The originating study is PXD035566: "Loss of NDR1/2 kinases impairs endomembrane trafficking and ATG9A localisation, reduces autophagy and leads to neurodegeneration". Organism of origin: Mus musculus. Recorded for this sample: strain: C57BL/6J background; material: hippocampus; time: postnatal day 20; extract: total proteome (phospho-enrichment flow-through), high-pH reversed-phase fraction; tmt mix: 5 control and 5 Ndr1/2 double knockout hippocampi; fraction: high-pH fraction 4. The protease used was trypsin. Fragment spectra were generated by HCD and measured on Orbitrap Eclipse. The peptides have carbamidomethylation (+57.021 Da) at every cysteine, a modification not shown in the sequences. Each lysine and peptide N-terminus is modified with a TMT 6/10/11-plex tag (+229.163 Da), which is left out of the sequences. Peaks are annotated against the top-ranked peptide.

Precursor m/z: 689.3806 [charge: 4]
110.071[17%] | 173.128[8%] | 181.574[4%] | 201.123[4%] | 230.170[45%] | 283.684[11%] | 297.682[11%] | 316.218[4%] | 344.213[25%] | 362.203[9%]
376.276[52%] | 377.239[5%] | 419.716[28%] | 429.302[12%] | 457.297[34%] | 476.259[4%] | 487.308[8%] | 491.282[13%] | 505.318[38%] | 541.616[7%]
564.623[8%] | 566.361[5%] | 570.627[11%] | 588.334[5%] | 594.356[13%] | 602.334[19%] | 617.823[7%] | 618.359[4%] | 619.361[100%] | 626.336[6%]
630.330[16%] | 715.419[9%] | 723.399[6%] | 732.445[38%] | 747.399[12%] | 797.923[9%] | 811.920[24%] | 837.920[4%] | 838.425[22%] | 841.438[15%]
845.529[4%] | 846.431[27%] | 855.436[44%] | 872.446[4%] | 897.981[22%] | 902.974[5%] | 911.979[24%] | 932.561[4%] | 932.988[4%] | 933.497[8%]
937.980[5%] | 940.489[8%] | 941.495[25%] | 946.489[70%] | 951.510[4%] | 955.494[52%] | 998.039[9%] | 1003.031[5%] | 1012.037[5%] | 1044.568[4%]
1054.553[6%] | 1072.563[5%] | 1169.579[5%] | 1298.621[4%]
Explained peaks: {"376.28": "y1", "505.32": "y2", "619.36": "y3", "732.45": "y4", "845.53": "y5", "932.56": "y6", "344.21": "b1", "457.30": "b2", "594.36": "b3", "297.68": "b3^2", "723.40": "b4", "362.20": "b4^2", "838.43": "b5", "419.72": "b5^2", "951.51": "b6", "476.26": "b6^2", "626.34": "b9^2", "747.40": "b11^2", "811.92": "b12^2", "541.62": "b12^3", "855.44": "b13^2", "570.63": "b13^3", "911.98": "b14^2", "955.49": "b15^2", "1012.04": "b16^2", "487.31": "y2-18", "602.33": "y3-17", "715.42": "y4-17", "1072.56": "y17-17^2", "933.50": "b6-18", "617.82": "b9-17^2", "846.43": "b13-18^2", "902.97": "b14-18^2", "946.49": "b15-18^2", "1003.03": "b16-18^2", "316.22": "a1", "429.30": "a2", "566.36": "a3", "173.13": "int LS-28", "201.12": "int LS", "110.07": "imm. H", "230.17": "cleaved tag"}
Top candidate: NLHEDLSGRLEESLSIINEK
Est. probability: 99%
PTMs: only the fixed ones | Elemental formula: C113[13C]8H202N30[15N]2O40 | Precursor error: -1.2 ppm | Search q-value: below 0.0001 | Protein's organism: Mus musculus | Observed mass: 2753.493 Da | Order not shown by the fragments: S7-R9, L10-E11